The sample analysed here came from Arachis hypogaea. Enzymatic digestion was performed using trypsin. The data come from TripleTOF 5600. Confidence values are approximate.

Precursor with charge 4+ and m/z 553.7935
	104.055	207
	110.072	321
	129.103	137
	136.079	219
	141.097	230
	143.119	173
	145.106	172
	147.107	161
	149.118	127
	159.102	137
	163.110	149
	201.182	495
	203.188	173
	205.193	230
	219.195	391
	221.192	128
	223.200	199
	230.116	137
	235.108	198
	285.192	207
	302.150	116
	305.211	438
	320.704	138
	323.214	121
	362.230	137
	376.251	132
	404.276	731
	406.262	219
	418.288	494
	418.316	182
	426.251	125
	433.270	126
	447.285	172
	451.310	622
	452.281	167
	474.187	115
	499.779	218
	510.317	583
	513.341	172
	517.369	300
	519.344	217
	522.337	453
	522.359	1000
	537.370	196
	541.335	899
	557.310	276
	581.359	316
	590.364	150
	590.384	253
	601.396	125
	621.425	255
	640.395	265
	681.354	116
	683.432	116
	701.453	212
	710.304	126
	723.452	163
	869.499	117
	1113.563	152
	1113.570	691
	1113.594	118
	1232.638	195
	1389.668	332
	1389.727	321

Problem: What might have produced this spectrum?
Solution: (itraq8)-VHVTQEDFEMAVAK(itraq8)
Estimated probability: 0.99

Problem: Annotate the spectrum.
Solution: y1 451.310 | y2 522.359 | y3 621.425 | b1 404.276 | b2 541.335 | b3 640.395 | b3^2 320.704 | b5 869.499 | b6^2 499.779 | b7 1113.594 | b7^2 557.310 | b9 1389.668 | b4-18 723.452 | b4-18^2 362.230 | b5-18^2 426.251 | a2 513.341 | int(MAV) 302.150 | imm. M 104.055 | imm. H 110.072 | tag ion 305.211

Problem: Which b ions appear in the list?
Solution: b1, b2, b3, b5, b6, b7 and b9.

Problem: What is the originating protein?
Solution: AAA+ ATPase domain-containing protein (Ahy_A04g021650, A0A445DL53), residues 382 to 395 (shared; other genes: 3).